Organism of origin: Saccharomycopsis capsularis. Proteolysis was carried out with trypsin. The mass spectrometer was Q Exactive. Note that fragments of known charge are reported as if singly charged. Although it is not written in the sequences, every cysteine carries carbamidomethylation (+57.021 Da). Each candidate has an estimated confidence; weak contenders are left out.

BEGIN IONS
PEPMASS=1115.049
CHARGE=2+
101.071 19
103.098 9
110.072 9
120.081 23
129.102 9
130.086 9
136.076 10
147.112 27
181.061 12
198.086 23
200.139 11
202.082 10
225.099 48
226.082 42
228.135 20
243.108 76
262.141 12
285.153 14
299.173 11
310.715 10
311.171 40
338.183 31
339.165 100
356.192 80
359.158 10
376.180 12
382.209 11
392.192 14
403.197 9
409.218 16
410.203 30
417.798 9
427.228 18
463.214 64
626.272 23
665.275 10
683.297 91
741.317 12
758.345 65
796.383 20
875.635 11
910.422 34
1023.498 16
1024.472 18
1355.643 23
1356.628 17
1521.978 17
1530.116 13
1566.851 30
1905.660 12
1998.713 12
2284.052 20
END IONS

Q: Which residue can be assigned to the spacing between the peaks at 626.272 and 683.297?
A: They sit 57.025 apart, and that matches glycine (G) (residue mass 57.021).

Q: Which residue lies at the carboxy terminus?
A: Lysine, written K.

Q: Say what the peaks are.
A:
y(1): 147.11
y(2): 262.14
y(3): 376.18
y(4): 463.21
y(5): 626.27
y(6): 683.30
y(7): 796.38
y(8): 910.42
y(9): 1023.50
y(12): 1355.64
b(2): 243.11
b(3): 356.19
b(4): 427.23
y(1)-H2O: 129.10
y(1)-NH3: 130.09
y(3)-NH3: 359.16
b(2)-H2O: 225.10
b(2)-NH3: 226.08
b(3)-H2O: 338.18
b(3)-NH3: 339.17
b(4)-H2O: 409.22
b(4)-NH3: 410.20
b(7)-NH3: 758.35
a(1): 101.07
int NL-CO: 200.14
int SN: 202.08
int NL: 228.14
int VNA: 285.15
int NLA: 299.17
immonium F: 120.08
immonium Y: 136.08

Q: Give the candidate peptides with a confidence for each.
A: QNLASNFVNAFINLGYSNDK (confidence 99%)

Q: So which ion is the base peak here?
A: m/z 339.165 = b(3)-NH3; the first 3 residues (QNL), charge 1+ after loss of ammonia.